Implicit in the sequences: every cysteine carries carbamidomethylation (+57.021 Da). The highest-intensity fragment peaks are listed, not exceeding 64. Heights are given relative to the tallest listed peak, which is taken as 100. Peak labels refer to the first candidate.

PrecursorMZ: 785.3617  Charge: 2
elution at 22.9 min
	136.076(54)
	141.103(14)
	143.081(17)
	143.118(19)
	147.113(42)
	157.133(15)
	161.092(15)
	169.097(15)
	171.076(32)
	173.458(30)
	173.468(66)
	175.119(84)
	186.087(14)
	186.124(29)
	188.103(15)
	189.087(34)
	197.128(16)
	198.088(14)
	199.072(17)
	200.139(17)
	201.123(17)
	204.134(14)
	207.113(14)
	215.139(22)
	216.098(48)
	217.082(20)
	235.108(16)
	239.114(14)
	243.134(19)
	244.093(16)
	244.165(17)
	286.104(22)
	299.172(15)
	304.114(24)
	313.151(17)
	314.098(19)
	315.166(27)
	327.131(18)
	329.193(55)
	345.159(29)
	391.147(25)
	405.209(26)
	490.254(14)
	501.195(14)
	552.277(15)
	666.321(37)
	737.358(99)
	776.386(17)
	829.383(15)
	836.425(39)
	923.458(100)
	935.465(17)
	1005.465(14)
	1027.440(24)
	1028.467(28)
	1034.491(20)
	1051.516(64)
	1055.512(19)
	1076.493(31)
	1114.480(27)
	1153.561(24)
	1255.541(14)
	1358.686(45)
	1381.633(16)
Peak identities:
175.119	y1 +R
405.209	y3 +TE
552.277	y4 +F
666.321	y5 +N
737.358	y6 +A
836.425	y7 +V
923.458	y8 +S
1051.516	y9 +Q
1381.633	y12 +DSQ
189.087	b2 +ST
304.114	b3 +D
391.147	b4 +S
1034.491	y9-NH3
171.076	b2-H2O
286.104	b3-H2O
501.195	b5-H2O
161.092	a2
315.166	internal QSV
Putative peptide: STDSQQSVANFTER
Match confidence: 0.99
Modified residues: none; Precursor mass error: +1.4 ppm; Bonds covered: 11 of 13; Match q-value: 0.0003; Order taken from the database: S1-T2, T12-E13

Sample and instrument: Experimental condition: organism: mouse gut microbiome with Escherichia coli spike-in; material: feces peptides spiked with E. coli peptides; treatment: 13C-labeled E. coli peptide spike-in; dose: 2 atom% 13C. Enzyme used for proteolysis: trypsin. The instrument was Orbitrap Fusion, and the fragmentation method was HCD.